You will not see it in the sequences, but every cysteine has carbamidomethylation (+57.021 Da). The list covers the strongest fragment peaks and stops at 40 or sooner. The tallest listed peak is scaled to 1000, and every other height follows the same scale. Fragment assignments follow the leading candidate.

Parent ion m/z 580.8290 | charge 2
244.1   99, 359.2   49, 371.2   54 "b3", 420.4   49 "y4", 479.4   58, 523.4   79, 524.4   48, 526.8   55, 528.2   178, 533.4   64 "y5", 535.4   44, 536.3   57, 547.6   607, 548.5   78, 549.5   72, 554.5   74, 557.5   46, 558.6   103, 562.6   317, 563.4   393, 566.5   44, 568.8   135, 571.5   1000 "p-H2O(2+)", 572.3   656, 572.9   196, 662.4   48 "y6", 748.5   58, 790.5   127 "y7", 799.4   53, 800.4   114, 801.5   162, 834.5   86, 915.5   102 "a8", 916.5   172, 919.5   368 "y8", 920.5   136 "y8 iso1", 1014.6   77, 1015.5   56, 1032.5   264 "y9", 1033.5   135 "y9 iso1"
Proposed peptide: KIEQELTTAK (0.99)
Modified residues: none
Calculated monoisotopic mass: 1159.6449 Da
Precursor mass error: -1.2 ppm
Intensity explained: 36%

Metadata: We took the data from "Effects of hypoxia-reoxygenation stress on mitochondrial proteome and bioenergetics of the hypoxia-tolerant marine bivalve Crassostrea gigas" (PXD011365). Source species: Magallana gigas. Conditions of this sample: material: gill mitochondria; extract: phosphoprotein-enriched mitochondrial proteins. Proteins were digested with trypsin. Fragment masses are of low resolution, good to about 0.5 m/z.